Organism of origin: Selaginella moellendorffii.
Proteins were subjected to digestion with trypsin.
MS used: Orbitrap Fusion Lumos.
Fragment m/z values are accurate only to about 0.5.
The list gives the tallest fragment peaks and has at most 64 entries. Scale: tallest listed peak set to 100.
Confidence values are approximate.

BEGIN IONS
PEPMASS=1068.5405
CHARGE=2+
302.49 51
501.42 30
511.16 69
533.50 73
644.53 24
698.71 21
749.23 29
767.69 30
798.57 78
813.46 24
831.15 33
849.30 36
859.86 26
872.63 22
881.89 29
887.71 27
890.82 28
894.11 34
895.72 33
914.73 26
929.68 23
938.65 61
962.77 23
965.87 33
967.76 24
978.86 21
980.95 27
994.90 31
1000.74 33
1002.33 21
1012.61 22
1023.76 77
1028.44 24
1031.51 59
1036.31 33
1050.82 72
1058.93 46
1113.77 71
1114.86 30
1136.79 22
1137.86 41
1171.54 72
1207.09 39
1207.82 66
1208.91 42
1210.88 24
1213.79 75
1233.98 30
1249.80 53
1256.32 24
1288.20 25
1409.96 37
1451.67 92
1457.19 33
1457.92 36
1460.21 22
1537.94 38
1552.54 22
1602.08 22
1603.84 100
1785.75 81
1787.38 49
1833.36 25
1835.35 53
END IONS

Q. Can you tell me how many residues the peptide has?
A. Number of residues: 19.

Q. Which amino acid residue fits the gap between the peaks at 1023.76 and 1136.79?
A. Spacing 113.03 -> leucine or isoleucine (L/I), residue mass 113.08.

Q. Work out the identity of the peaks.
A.
533.50,y5
1023.76,y9
1136.79,y10
1207.82,y11
962.77,y17(2+)
798.57,b7
929.68,b8
1000.74,b9
1113.77,b10
1603.84,b14
1114.86,b10+i
1208.91,y11+i

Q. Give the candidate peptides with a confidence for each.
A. [Gln->pyro-Glu]-QTDLPFLMAIEDVFSITGR
Reliability: 99%